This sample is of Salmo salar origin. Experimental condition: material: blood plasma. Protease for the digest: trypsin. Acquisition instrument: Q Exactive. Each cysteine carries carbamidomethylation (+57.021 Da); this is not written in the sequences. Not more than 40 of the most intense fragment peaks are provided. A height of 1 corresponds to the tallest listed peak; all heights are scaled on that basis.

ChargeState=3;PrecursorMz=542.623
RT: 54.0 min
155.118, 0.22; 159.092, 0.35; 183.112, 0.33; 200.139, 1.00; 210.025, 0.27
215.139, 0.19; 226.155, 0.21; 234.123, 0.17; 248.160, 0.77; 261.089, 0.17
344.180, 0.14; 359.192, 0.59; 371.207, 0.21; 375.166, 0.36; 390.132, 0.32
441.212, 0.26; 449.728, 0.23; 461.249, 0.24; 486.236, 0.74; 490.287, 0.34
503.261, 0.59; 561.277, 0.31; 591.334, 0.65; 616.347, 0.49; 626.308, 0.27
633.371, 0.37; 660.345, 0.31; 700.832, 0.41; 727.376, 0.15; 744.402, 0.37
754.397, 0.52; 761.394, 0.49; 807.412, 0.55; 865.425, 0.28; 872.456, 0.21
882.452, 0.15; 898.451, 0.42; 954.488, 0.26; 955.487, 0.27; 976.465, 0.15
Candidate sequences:
  KPYNLQQYTLETK, firm
Theoretical neutral mass: 1624.8461 Da
Matched intensity: 48%
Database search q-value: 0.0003
Species: Salmo salar
Precursor neutral mass: 1624.847 Da
Order not fixed by the main ion series: K1-P2, Y3-N4, L10-E11, T12-K13
Peak identities:
215.139 int(TL)
226.155 b2
248.160 y2
344.180 int(TLE)
359.192 y3-H2O
371.207 b3-H2O
375.166 int(PYN)
486.236 b4-NH3
490.287 y4
503.261 b4
591.334 y5
616.347 b5
727.376 b6-NH3
744.402 b6
754.397 y6
865.425 y7-NH3
872.456 b7
882.452 y7